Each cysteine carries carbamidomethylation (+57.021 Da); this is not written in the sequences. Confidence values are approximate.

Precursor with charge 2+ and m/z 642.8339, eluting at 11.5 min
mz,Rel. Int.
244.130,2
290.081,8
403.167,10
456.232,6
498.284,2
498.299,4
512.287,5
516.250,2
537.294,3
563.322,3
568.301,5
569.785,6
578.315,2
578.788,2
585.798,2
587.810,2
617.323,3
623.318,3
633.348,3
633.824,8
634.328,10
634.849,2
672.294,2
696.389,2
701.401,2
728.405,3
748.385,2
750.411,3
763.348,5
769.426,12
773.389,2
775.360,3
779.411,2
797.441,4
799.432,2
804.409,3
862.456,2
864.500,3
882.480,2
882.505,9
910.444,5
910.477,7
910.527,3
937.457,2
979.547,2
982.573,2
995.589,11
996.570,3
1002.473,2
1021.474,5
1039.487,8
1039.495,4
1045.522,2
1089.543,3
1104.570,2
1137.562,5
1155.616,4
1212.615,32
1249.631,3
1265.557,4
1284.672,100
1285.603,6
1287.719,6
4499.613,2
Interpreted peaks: 1284.672 [parent], 769.426 [y_6], 995.589 [y_8], 403.167 [b_3], 634.328 [parent-NH3 2+], 882.505 [y_7], 1039.487 [b_8], 633.824 [parent-H2O 2+], 290.081 [b_2], 569.785 [b_9 2+], 1021.474 [b_8-H2O], 512.287 [y_4], 910.444 [b_7], 498.299 [y_8 2+], 623.318 [y_5-H2O], 864.500 [y_7-H2O], 516.250 [b_4], 773.389 [b_6]
Proposed peptides: {"CELIKEHEVK": "98%"}
Formula: C55H93N15O18S
Error: -0.9 ppm

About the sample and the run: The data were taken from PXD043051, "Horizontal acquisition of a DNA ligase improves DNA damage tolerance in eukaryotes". Derived from Adineta vaga. Conditions of this sample: material: whole animal soluble protein extract. Protease: trypsin. Tandem mass spectra were obtained on timsTOF Pro.